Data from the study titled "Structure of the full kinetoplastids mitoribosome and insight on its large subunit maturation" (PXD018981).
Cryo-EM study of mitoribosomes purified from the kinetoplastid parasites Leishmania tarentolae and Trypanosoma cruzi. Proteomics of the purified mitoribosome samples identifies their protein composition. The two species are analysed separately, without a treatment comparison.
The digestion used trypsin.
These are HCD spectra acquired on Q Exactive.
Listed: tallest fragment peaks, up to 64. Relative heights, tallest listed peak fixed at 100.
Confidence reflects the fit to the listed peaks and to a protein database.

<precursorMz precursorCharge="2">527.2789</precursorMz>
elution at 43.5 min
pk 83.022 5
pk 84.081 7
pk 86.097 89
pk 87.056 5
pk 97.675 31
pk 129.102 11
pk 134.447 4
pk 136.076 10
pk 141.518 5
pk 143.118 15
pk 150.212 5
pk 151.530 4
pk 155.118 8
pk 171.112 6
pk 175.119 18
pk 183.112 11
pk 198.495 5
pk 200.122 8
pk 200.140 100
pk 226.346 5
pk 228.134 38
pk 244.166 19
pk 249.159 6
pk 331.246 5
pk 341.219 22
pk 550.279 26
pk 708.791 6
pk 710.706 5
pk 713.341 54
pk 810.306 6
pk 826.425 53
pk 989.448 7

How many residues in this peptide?
Peptide length = 8 residues.

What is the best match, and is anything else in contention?
1) NLLYSC(+57.02)KR: firm

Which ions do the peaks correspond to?
  84.081 imm(K-NH3)
  86.097 imm(L/I)
  87.056 a1
  136.076 imm(Y)
  175.119 y1
  200.140 a2
  228.134 b2
  341.219 b3
  550.279 y4
  713.341 y5
  826.425 y6

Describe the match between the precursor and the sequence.
Theoretical m/z = 527.2791, thus error = -0.4 ppm.